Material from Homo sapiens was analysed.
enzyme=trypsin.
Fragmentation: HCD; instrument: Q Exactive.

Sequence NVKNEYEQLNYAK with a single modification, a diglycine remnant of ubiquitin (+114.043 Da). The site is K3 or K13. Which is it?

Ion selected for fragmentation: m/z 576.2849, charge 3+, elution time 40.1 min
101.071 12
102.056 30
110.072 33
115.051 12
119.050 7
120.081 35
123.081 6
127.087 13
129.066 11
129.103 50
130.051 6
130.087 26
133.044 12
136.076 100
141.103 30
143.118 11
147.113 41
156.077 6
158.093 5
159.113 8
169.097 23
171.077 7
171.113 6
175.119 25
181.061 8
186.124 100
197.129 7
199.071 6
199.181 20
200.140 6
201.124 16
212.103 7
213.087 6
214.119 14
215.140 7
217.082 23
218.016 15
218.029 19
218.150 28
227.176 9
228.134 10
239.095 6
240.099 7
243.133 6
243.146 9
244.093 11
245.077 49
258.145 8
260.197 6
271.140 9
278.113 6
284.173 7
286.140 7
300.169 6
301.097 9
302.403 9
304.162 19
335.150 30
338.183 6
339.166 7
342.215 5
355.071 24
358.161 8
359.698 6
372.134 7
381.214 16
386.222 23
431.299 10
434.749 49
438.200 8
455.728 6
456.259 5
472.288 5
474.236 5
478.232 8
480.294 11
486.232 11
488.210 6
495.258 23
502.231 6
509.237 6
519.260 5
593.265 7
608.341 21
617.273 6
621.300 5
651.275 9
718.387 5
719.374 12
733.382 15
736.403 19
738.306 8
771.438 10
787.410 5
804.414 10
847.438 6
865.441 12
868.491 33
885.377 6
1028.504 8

Assigned site K3: NVK[GG]NEYEQLNYAK. Putting the modification on K3 matches y1 at 147.113, y2 at 218.150 and y5 at 608.341; putting it on K13 does not.

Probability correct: 0.99
Peak labels: {"147.113": "y1", "218.150": "y2", "381.214": "y3", "495.258": "y4", "608.341": "y5", "736.403": "y6", "865.441": "y7", "1028.504": "y8", "214.119": "b2", "456.259": "b3", "129.103": "y1-H2O", "130.087": "y1-NH3", "200.140": "y2-H2O", "201.124": "y2-NH3", "478.232": "y4-NH3", "719.374": "y6-NH3", "847.438": "y7-H2O", "186.124": "a2", "486.232": "K[GG]NE internal", "519.260": "QLNY internal", "101.071": "imm(Q)", "102.056": "imm(E)", "136.076": "imm(Y)"}